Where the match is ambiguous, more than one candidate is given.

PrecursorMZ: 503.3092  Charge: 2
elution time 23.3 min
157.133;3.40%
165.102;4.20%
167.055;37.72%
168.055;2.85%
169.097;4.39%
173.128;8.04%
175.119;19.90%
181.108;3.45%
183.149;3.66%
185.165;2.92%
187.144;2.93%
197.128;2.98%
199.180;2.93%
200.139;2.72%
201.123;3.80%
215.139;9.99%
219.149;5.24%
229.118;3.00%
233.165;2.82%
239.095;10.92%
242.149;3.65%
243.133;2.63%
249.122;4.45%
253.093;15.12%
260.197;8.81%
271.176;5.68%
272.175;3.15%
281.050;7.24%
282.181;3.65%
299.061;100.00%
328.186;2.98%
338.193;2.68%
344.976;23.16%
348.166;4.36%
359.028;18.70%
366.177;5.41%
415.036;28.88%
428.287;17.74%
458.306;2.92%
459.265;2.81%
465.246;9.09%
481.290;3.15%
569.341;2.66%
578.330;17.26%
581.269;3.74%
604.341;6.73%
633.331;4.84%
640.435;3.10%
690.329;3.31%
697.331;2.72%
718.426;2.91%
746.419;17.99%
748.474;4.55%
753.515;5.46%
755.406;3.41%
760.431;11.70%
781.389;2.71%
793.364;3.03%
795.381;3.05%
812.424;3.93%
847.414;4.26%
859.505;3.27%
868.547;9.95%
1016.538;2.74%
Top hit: HDLVLPALK [0.99]
Modified residues: none; Chemical formula: C47H80N12O12; Calculated mass: 1004.6019 Da; Precursor error: +2.0 ppm; Matched intensity: 24%; Bonds covered: 8 of 8; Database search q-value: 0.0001
Annotated peaks: 260.197 [y2], 428.287 [y4], 640.435 [y6], 753.515 [y7], 868.547 [y8], 253.093 [b2], 366.177 [b3], 465.246 [b4], 578.330 [b5], 338.193 [b6^2+], 746.419 [b7], 859.505 [b8], 348.166 [b3-H2O], 718.426 [a7], 282.181 [int LPA], 328.186 [int DLV]

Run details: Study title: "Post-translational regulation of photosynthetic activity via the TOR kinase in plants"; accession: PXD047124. The sample analysed here came from Nicotiana benthamiana. Conditions of this sample: material: leaf; treatment: biotin labelling; extract: streptavidin enrichment of biotinylated proteins. The proteins underwent trypsin digestion. Spectra from Q Exactive, fragmentation method HCD.